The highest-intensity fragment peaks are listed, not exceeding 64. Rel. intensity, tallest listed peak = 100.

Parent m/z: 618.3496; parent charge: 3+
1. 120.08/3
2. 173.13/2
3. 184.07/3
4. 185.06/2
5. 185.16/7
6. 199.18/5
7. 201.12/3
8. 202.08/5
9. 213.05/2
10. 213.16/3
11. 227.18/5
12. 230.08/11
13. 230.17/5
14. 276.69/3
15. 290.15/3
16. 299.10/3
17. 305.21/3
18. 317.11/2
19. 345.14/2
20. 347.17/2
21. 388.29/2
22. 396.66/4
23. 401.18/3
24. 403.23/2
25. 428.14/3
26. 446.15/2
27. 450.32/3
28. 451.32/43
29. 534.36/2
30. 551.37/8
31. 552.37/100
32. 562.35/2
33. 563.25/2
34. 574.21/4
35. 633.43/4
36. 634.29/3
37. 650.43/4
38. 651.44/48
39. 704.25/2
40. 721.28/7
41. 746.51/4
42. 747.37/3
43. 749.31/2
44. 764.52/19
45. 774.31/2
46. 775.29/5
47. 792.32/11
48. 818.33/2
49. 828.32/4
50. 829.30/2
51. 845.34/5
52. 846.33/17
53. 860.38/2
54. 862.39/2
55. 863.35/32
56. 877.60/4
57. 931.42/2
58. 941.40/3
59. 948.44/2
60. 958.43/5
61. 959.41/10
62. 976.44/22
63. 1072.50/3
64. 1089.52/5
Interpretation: NDSEQFAALLLVTK[TMTpro] (confidence 99%)
Mods: a TMTpro tag on K14
Precursor mass error: +0.2 ppm
Share of listed intensity explained: 87%
Bond coverage: 12 of 13
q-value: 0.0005
Protein match: Neurochondrin (Ncdn, O35095)
Protein's organism: Rattus norvegicus
Order not shown by the fragments: N1-D2
Matched peaks:
  552.37 y2
  651.44 y3
  451.32 y1
  863.35 b8
  976.44 b9
  764.52 y4
  846.33 b8-NH3
  230.08 b2
  792.32 b7
  959.41 b9-NH3
  721.28 b6
  185.16 int. LV-CO
  1089.52 b10
  775.29 b7-NH3
  845.34 b8-H2O
  227.18 int. LL
  958.43 b9-H2O
  199.18 int. LL-CO
  202.08 a2
  746.51 y4-H2O
  877.60 y5
  574.21 b5
  633.43 y3-H2O
  305.21 whole tag
  120.08 imm. F
  299.10 b3-H2O
  213.16 int. LV
  428.14 b4-H2O
  201.12 int. VT
  290.15 int. FAA
  276.69 y2(2+)
  1072.50 b10-NH3
  446.15 b4
  345.14 int. SEQ
  534.36 y2-H2O
  774.31 b7-H2O
  948.44 a9
  317.11 b3
  213.05 b2-NH3
  173.13 int. VT-CO
  347.17 int. QFA
  704.25 b6-NH3
  403.23 int. FAAL

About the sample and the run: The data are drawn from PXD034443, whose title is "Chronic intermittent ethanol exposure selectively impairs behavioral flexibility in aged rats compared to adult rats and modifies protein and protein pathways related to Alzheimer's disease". Organism of origin: Rattus norvegicus. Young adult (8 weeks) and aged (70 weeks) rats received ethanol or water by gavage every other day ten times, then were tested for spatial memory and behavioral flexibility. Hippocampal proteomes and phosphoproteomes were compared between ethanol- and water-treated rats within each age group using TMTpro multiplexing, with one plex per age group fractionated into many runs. The digesting enzyme was trypsin. Analysis was carried out on Q Exactive HF.